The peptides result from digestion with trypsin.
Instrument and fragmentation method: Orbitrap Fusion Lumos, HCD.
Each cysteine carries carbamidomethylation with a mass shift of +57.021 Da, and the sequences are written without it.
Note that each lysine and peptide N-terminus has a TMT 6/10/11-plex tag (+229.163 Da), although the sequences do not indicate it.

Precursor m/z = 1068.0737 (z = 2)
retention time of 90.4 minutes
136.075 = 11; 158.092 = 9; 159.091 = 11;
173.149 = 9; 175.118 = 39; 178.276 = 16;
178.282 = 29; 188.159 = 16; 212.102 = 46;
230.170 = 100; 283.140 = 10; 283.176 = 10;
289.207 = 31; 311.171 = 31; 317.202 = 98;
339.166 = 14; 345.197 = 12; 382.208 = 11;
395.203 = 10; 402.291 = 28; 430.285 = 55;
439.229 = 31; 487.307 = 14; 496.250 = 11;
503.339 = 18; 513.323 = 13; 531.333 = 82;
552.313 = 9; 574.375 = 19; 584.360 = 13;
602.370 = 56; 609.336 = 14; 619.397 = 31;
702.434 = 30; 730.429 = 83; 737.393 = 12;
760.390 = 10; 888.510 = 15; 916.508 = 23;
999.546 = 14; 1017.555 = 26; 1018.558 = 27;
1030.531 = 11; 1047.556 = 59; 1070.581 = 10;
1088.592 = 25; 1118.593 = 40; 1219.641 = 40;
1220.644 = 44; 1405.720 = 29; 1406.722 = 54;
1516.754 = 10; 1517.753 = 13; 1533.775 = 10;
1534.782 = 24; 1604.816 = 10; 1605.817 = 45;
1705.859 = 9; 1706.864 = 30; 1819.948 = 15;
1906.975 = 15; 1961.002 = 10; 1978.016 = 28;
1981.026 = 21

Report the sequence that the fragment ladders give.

Precursor: m/z 1068.0737; charge: 2+; neutral mass: 2134.133 Da.

Reading the y ions from the C-terminus, with water plus a proton (19.018) as the start:
y1 175.118: +156.100 = R
y3 395.203: +220.085 = possibly G + Y (order not shown)
y4 496.250: +101.047 = T
y5 609.336: +113.086 = L/I
y6 737.393: +128.057 = Q
y? 1047.556: +310.163 = an unassigned stretch
y? 1118.593: +71.037 = A
y? 1219.641: +101.048 = T
y? 1405.720: +186.079 = W
y? 1533.775: +128.055 = Q
y? 1604.816: +71.041 = A
y? 1705.859: +101.043 = T
What remains between the final y ion and the whole peptide (MH+)? 429.28 = possibly L/I + S, or T + V, after taking off the terminal +229.16 (order not shown)

Take a proton (1.007) as the start and read the b series from the N-terminus:
b1 317.202: +316.195 = S with the terminal +229.16
b2 430.285: +113.083 = L/I
b3 531.333: +101.048 = T
b4 602.370: +71.037 = A
b5 730.429: +128.059 = Q
b6 916.508: +186.079 = W
b7 1017.555: +101.047 = T
b8 1088.592: +71.037 = A

That gives SLTAQWTA[310.163 Da]QLT[220.085 Da]R; these steps do not settle the rest. Read L as L or I.

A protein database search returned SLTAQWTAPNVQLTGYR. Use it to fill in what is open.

PNV weighs 310.164, for the gap of 310.163.
GY weighs 220.085, for the gap of 220.085.
Its calculated mass is 2134.137 Da, and the precursor gives 2134.133.

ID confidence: near certain
Peak identities:
175.12	y1
395.20	y3
496.25	y4
609.34	y5
737.39	y6
1047.56	y9
1118.59	y10
1219.64	y11
1405.72	y12
1533.78	y13
1604.82	y14
1705.86	y15
317.20	b1
430.29	b2
531.33	b3
602.37	b4
730.43	b5
916.51	b6
1017.56	b7
1088.59	b8
158.09	y1-NH3
1030.53	y9-NH3
1516.75	y13-NH3
513.32	b3-H2O
584.36	b4-H2O
999.55	b7-H2O
1070.58	b8-H2O
289.21	a1
402.29	a2
503.34	a3
574.38	a4
702.43	a5
888.51	a6
212.10	PN internal
283.14	APN internal
311.17	PNV internal
382.21	APNV internal
439.23	PNVQ internal
552.31	PNVQL internal
136.08	imm Y
159.09	imm W
230.17	tag ion
1018.56	b7 isotope
1220.64	y11 isotope
1517.75	y13-NH3 isotope